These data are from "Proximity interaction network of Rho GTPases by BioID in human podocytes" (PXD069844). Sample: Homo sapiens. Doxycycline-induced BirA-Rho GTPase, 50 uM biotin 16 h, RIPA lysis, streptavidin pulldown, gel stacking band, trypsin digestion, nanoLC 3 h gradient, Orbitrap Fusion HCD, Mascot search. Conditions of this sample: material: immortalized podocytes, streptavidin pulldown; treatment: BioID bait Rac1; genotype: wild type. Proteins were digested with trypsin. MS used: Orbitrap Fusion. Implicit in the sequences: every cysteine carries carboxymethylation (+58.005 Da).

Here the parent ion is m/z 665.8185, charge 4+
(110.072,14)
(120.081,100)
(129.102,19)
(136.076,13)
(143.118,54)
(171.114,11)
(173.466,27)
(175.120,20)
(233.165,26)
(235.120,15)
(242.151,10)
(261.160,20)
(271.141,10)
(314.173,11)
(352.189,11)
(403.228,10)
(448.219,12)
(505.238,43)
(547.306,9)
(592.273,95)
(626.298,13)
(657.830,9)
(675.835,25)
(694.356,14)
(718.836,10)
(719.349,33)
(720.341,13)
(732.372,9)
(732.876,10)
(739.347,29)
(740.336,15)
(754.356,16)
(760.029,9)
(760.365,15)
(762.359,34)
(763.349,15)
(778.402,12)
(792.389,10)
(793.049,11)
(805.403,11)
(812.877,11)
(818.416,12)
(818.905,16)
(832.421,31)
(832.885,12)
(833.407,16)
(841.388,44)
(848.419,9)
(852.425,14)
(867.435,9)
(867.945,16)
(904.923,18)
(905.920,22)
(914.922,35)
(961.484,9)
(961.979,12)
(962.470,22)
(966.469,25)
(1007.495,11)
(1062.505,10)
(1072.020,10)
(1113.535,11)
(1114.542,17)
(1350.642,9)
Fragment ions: 175.120 = y1, 448.219 = y4, 505.238 = y5, 592.273 = y6, 739.347 = y7, 852.425 = y8, 966.469 = y9, 1113.535 = y10, 718.836 = y13²⁺, 762.359 = y14²⁺, 812.877 = y15²⁺, 841.388 = y16²⁺, 914.922 = y17²⁺, 760.029 = y21³⁺, 792.389 = y22³⁺, 171.114 = b2, 719.349 = b7, 904.923 = b17²⁺, 832.885 = y16-NH3²⁺, 905.920 = y17-H2O²⁺, 1062.505 = y20-NH3²⁺, 961.484 = b9-H2O, 962.470 = b9-NH3, 143.118 = a2, 233.165 = internal-LF-CO, 235.120 = internal-PH, 261.160 = internal-LF, 547.306 = internal-PHQAL, 110.072 = H immonium, 120.081 = F immonium, 760.365 = y21³⁺ M+1
Best hit: GLDPHQALFGTSGEHFNLFSGGSER
Conf.: very high
Close rivals: none found
PTMs: none; Molecular formula: C117H170N34O38; Calculated monoisotopic mass: 2659.2415 Da; Backbone bonds with an ion: 17 of 24; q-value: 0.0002; Species: Homo sapiens